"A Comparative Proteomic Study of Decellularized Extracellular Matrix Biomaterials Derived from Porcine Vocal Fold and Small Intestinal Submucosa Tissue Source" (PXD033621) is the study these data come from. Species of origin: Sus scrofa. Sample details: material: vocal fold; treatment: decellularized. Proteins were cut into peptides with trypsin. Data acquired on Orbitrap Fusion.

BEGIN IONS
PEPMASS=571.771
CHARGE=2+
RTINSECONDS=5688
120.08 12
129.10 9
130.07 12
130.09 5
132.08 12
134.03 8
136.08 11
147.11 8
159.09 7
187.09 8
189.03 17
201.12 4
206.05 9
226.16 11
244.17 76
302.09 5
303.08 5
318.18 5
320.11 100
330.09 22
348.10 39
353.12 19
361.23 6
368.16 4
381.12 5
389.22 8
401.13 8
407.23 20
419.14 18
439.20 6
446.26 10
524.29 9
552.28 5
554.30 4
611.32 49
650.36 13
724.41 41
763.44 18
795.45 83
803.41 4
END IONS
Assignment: C[Carboxymethyl]WALGFYPK
How sure: 99%
Chemical formula: C56H75N11O13S; Calculated monoisotopic mass: 1141.5267 Da; Backbone bonds with an ion: 7 of 8; Observed mass: 1141.527 Da; Residues whose order the peaks leave open: C1-W2
Peak identities: 120.08 [Imm-F] | 129.10 [y1-H2O] | 130.09 [y1-NH3] | 134.03 [a1] | 136.08 [Imm-Y] | 147.11 [y1] | 159.09 [Imm-W] | 226.16 [y2-H2O] | 244.17 [y2] | 318.18 [internal LGF] | 320.11 [a2] | 330.09 [b2-H2O] | 348.10 [b2] | 368.16 [internal GFY] | 389.22 [y3-H2O] | 401.13 [b3-H2O] | 407.23 [y3] | 419.14 [b3] | 554.30 [y4] | 611.32 [y5] | 724.41 [y6] | 795.45 [y7]